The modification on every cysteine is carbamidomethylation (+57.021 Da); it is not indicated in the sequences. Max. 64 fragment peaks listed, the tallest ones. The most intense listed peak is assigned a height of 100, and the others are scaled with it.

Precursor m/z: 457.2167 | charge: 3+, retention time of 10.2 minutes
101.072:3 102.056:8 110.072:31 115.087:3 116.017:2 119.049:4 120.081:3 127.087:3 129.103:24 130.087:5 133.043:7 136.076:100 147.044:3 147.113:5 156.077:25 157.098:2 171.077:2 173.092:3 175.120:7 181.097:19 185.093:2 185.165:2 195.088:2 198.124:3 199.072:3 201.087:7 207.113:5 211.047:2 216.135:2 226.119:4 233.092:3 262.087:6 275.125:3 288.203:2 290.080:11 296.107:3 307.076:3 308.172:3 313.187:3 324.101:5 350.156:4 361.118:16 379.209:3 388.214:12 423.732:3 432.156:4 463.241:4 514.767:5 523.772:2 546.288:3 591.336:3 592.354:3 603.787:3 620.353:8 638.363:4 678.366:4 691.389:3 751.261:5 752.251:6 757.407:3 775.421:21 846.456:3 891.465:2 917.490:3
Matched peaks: {"imm(E)": 102.056, "imm(H)": 110.072, "imm(C(cam))": 133.043, "imm(Y)": 136.076, "y1": 156.077, "int(PS-CO)": 157.098, "int(EA-CO)": 173.092, "int(PS)": 185.093, "int(GH)": 195.088, "int(SK-H2O)": 198.124, "int(EA)": 201.087, "int(SK)": 216.135, "int(CE-CO)": 262.087, "y2-H2O": 275.125, "int(CE)": 290.080, "a2": 296.107, "int(LGH)": 308.172, "int(PSK)": 313.187, "b2": 324.101, "y3": 350.156, "int(CEA)": 361.118, "y7-H2O++": 379.209, "y7++": 388.214, "y8++": 423.732, "int(CEAA)": 432.156, "y4": 463.241, "y10-H2O++": 514.767, "y10++": 523.772, "y5": 591.336, "y11++": 603.787, "int(PSKLGH)": 620.353, "y6": 678.366, "y7-H2O": 757.407, "y7": 775.421, "y8": 846.456, "y9": 917.490}
Top candidate: YCEAAPSKLGHH
Confidence in the match: 99%
Calculated monoisotopic mass: 1368.6245 Da
Precursor error: +2.8 ppm
Cleavages seen: 10 of 11

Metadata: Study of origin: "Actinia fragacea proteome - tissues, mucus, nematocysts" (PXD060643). Organism of origin: Actinia fragacea. Conditions of this sample: extract: SDT buffer protein extract, trypsin digest. The proteins had been digested by trypsin. The mass spectrometer used was Q Exactive HF, with HCD as the fragmentation method.